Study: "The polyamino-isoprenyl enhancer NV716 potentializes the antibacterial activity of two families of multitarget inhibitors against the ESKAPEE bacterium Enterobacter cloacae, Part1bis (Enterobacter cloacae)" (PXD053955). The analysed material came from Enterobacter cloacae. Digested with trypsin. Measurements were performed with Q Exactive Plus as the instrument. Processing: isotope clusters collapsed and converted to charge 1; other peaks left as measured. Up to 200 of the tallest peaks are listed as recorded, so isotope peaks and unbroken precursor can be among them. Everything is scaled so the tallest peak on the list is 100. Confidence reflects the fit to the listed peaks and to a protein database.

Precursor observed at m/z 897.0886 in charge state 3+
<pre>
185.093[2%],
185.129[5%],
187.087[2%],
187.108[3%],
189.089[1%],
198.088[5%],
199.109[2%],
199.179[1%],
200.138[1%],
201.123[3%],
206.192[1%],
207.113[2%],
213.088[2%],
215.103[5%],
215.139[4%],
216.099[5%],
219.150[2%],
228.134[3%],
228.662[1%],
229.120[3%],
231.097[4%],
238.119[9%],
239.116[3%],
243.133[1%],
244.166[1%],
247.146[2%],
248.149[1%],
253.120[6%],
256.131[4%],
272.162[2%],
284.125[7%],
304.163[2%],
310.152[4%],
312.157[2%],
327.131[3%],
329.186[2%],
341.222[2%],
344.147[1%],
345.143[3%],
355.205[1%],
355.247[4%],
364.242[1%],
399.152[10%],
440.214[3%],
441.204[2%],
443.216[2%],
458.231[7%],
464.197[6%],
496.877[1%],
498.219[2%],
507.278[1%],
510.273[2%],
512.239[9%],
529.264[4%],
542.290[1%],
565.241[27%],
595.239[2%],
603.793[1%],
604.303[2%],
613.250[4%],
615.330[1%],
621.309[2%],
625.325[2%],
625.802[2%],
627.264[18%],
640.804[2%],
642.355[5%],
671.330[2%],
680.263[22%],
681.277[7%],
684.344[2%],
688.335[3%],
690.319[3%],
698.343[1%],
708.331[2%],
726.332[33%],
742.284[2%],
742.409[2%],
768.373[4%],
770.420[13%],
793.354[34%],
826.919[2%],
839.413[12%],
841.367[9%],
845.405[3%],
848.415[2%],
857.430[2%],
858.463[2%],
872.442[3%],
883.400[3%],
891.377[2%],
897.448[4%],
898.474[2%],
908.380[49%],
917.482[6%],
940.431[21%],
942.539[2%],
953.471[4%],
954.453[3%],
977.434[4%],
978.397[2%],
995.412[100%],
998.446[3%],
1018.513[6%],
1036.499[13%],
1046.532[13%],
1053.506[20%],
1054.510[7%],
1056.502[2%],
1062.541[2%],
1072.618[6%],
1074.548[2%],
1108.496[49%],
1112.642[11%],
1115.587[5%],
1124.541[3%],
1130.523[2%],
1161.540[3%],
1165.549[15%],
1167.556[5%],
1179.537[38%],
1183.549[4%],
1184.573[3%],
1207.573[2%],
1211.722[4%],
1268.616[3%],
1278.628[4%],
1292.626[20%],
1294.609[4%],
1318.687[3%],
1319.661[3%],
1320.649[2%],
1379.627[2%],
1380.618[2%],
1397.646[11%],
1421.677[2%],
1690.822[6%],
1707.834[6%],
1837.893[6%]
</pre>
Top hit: VDPADDIDVINTELALSDLDTC[Carbamidomethyl]ER
How sure: 0.99
Mods: carbamidomethylation on C22
Mass error: +0.1 ppm
Matched intensity: 65%
Bonds covered: 20 of 23
Species: Enterobacter cloacae
Neutral mass: 2688.244 Da
Marked peaks:
304.163 y2 +ER
464.197 y3 +C[Carbamidomethyl]
565.241 y4 +T
680.263 y5 +D
793.354 y6 +L
908.380 y7 +D
995.412 y8 +S
1108.496 y9 +L
1179.537 y10 +A
1292.626 y11 +L
1421.677 y12 +E
215.103 b2 +VD
312.157 b3 +P
498.219 b5 +AD
613.250 b6 +D
726.332 b7 +I
841.367 b8 +D
940.431 b9 +V
1053.506 b10 +I
1167.556 b11 +N
1268.616 b12 +T
1397.646 b13 +E
978.397 y8-17
1161.540 y10-18
595.239 b6-18
708.331 b7-18
1379.627 b13-18
1380.618 b13-17
187.108 a2
185.093 internal DP-28
185.129 internal LA
198.088 internal NT-18
201.123 internal LS
213.088 internal DP
215.139 internal EL-28
216.099 internal NT
228.134 internal IN
229.120 internal DI
231.097 internal TE
243.133 internal EL
272.162 internal ALS
284.125 internal DPA
327.131 internal NTE-18
344.147 internal DDI
345.143 internal NTE
399.152 internal DPAD
443.216 internal DIDV
512.239 internal PADDI
627.264 internal PADDID
1054.510 b10 isotope